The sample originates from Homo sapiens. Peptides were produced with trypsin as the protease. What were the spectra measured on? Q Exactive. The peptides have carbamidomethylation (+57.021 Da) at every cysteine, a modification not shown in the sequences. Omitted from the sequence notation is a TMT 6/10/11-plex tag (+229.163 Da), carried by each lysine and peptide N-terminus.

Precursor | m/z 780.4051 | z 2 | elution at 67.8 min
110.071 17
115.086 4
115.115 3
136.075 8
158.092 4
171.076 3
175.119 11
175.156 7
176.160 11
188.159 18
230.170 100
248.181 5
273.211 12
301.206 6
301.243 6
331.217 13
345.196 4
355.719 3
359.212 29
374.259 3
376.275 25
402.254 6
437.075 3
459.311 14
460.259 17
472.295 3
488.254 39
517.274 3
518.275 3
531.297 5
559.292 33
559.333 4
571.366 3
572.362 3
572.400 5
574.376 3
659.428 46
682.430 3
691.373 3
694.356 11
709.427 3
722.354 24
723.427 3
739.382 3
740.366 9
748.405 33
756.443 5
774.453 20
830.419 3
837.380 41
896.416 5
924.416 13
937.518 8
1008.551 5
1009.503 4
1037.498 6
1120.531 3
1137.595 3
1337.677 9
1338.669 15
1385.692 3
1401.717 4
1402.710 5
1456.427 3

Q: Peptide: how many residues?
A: Length: 9 residues.

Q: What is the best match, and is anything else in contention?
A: EEAYN(+0.98)SLM(+15.99)K
Match probability: 0.99

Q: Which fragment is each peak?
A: 136.075 immonium Y; 230.170 intact tag; 331.217 a1; 359.212 b1; 376.275 y1; 459.311 y2-CH4SO; 460.259 a2; 488.254 b2; 531.297 a3; 559.292 b3; 659.428 y4-CH4SO; 694.356 a4; 722.354 b4; 723.427 y4; 748.405 prec-CH4SO++; 774.453 y5-CH4SO; 837.380 b5; 896.416 a6; 924.416 b6; 937.518 y6-CH4SO; 1008.551 y7-CH4SO; 1009.503 a7; 1037.498 b7; 1120.531 b8-CH4SO; 1137.595 y8-CH4SO

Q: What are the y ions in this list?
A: y1 and y4.

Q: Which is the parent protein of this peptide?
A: Leucine-rich PPR motif-containing protein, mitochondrial (LRPPRC, P42704), residues 1318 to 1326.

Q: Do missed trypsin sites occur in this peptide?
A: Missed sites: 0.